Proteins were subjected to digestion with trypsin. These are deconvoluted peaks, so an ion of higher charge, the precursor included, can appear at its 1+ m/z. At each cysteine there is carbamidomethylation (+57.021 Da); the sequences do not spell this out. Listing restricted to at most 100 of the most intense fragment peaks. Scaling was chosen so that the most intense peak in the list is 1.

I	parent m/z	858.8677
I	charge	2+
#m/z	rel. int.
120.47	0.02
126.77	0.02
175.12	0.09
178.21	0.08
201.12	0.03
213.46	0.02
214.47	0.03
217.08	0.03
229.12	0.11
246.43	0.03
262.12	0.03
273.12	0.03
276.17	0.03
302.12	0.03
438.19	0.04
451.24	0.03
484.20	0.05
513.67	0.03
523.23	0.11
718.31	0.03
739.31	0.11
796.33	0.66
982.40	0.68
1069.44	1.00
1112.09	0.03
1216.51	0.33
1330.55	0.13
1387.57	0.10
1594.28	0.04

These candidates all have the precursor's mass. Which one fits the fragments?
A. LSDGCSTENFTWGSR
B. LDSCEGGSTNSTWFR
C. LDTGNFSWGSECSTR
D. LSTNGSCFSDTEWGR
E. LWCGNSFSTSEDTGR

Result: C, LDTGNFSWGSECSTR. Matching b and y ions: 2 for A, 2 for B, 11 for C, 3 for D and 2 for E.

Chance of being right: 0.99
Interpreted peaks: 175.12 [y1], 201.12 [a2], 217.08 [internal DT], 229.12 [b2], 262.12 [internal NF], 273.12 [internal TGN], 276.17 [y2], 484.20 [b5-17], 523.23 [y4], 718.31 [b7-17], 739.31 [y6], 796.33 [y7], 982.40 [y8], 1069.44 [y9], 1216.51 [y10], 1330.55 [y11], 1387.57 [y12]